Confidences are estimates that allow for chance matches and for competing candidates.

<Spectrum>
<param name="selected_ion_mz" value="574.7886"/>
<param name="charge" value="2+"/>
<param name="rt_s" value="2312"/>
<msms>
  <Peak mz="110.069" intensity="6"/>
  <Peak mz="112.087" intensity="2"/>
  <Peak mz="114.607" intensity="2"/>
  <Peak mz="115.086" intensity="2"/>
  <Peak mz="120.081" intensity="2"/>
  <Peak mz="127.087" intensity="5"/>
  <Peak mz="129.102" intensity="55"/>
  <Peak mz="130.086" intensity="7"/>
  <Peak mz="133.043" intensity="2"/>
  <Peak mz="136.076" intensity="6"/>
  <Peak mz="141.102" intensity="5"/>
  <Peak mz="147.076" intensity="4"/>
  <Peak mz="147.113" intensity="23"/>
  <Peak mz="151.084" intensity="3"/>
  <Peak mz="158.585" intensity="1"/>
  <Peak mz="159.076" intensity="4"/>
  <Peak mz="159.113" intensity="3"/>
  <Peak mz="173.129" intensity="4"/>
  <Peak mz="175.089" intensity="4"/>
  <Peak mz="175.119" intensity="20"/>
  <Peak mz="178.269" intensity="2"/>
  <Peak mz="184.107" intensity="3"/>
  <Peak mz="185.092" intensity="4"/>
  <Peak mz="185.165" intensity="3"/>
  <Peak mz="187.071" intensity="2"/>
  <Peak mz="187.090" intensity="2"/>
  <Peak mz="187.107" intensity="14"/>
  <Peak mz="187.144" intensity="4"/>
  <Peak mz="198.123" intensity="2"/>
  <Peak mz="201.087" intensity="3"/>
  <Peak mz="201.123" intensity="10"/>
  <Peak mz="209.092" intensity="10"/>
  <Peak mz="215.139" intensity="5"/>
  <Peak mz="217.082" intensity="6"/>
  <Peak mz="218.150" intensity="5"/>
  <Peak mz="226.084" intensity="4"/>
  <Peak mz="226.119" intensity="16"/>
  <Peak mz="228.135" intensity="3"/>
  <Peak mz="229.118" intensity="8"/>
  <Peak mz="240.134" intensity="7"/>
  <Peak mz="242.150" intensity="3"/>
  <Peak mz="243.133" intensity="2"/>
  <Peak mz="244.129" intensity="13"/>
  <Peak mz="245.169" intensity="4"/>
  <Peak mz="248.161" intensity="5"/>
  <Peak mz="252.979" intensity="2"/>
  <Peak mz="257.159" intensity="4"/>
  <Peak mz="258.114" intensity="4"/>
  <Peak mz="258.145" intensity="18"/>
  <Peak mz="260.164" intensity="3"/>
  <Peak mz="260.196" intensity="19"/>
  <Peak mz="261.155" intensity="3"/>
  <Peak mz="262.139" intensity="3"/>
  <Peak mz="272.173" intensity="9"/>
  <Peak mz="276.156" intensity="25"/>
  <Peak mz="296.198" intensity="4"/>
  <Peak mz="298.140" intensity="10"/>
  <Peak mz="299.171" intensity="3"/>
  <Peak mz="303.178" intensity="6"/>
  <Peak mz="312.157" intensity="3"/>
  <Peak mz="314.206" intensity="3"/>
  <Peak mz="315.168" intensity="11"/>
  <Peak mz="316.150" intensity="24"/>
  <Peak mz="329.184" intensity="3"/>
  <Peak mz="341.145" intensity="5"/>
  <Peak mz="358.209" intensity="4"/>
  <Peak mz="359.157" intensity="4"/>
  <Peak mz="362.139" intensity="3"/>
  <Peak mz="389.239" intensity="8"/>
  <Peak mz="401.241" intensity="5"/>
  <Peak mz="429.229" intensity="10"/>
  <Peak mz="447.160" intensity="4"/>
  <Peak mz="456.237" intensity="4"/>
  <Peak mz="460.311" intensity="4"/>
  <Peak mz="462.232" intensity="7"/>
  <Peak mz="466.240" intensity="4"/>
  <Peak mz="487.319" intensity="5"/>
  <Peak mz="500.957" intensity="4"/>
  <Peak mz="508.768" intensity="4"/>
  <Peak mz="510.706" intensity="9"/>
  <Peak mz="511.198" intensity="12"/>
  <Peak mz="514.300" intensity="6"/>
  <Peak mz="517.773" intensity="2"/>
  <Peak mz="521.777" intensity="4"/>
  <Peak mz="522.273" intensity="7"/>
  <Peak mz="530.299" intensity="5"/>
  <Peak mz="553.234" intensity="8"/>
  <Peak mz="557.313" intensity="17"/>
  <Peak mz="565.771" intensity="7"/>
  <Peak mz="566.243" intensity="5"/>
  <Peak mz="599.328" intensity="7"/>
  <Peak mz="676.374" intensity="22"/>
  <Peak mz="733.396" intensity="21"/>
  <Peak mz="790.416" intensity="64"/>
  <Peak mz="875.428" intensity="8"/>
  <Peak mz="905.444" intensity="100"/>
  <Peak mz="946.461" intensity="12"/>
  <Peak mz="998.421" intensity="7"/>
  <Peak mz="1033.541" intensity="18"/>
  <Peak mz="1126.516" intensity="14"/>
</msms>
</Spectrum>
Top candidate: DKDGGPLYAGR 0.99
Mods: none
Calculated monoisotopic mass: 1147.5622 Da
Precursor error: +0.4 ppm
Intensity explained: 35%
Backbone bonds with an ion: 8 of 10
Neutral mass: 1147.563 Da
Residues whose order the peaks leave open: P6-L7, A9-G10
Annotation: 112.087 immonium R-NH3 | 136.076 immonium Y | 175.119 y1 | 226.119 b2-H2O | 244.129 b2 | 303.178 y3 | 341.145 b3-H2O | 359.157 b3 | 466.240 y4 | 508.768 y10-NH3++ | 676.374 y6 | 733.396 y7 | 790.416 y8 | 905.444 y9 | 1033.541 y10

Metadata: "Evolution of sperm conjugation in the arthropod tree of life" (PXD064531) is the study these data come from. Sample details: organism: Cuerna striata; material: spermatostyles (pooled from several males); extract: SDS-PAGE gel slice, in-gel tryptic digest; fraction: gel slice 2. For digestion, trypsin was used. Measurements were performed with Orbitrap Fusion Lumos as the instrument.